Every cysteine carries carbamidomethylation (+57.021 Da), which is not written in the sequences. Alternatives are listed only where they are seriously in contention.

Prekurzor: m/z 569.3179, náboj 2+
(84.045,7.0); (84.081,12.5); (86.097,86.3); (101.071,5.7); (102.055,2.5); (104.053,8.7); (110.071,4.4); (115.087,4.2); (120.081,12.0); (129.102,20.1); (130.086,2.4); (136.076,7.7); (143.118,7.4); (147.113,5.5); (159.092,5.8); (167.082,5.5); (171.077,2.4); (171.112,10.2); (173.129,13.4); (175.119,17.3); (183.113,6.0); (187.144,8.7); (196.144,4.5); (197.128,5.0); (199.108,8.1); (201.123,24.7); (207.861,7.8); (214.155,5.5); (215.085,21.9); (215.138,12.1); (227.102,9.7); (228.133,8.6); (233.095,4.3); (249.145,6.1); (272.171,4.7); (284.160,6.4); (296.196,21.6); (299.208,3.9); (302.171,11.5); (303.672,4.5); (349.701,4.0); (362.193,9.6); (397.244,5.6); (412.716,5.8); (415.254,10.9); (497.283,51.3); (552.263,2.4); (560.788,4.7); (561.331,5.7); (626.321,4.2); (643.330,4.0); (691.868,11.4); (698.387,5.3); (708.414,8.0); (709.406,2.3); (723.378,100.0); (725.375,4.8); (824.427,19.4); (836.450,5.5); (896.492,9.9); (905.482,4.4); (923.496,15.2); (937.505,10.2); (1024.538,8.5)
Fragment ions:
175.119,y1 +R
272.171,y2 +P
497.283,y5 +PGA
249.145,y5++
626.321,y6 +E
723.378,y7 +P
362.193,y7++
824.427,y8 +T
412.716,y8++
937.505,y9 +L
1024.538,y10 +S
201.123,b2 +IS
415.254,b4 +LT
183.113,b2-H2O
296.196,b3-H2O
397.244,b4-H2O
173.129,a2
171.112,int(TP-CO)
187.144,int(LT-CO)
197.128,int(LT-H2O)
199.108,int(TP)
215.138,int(LT)
227.102,int(PE)
284.160,int(SLT-H2O)
302.171,int(SLT)
84.045,imm E-H2O
86.097,imm L/I
102.055,imm E
Potential peptides:
  ISLTPEPGAPR	almost certain, 99%
Chemical formula: C50H84N14O16; Matched intensity: 66%; Residues whose order the peaks leave open: P7-A9

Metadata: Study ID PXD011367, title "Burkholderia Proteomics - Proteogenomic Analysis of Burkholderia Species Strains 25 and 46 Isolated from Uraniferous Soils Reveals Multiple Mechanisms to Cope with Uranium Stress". Species sampled: Burkholderia sp. H5.7(2011). The peptides result from digestion with trypsin. MS used: Q Exactive.